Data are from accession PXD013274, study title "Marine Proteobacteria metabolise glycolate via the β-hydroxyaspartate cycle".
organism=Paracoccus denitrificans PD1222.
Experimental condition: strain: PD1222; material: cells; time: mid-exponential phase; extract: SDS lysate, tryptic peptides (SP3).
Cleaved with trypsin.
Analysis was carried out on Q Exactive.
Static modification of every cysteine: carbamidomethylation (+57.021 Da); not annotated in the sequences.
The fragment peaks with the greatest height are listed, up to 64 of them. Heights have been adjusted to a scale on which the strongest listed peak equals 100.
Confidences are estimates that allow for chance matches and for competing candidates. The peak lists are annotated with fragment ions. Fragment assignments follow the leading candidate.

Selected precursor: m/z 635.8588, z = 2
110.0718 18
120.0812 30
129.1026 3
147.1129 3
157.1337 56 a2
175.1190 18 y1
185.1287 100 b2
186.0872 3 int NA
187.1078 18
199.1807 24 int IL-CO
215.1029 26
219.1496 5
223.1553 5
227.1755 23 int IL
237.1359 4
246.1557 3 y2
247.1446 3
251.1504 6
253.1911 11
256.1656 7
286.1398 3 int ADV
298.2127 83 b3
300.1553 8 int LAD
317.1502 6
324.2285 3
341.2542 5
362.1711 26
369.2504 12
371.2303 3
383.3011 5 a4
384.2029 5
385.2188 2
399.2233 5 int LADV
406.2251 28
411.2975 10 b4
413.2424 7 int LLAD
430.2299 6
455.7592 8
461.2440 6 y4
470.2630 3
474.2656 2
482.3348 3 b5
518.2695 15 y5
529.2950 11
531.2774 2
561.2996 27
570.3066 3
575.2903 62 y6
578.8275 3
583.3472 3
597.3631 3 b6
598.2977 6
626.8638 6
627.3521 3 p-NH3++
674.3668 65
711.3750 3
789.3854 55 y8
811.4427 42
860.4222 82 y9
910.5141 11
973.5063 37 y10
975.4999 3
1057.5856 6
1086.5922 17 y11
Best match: AILLADVGGTNAR [confident, 99%]
Modifications: none
Elemental formula: C54H95N17O18
Theoretical neutral mass: 1269.7041 Da
Error: -0.8 ppm
Bonds covered: 10 of 12
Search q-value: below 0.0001
Measured neutral mass: 1269.703 Da
Order not shown by the fragments: A1-I2, T10-N11
Likely co-fragmented peptide: DVFVHISAVER/2 at m/z 636.34, with b2 at 215.1029 | b3 at 362.1711 | y4 at 474.2656 | y5 at 561.2996 | b5 at 598.2977 | y7 at 811.4427 | y8 at 910.5141 | y9 at 1057.5856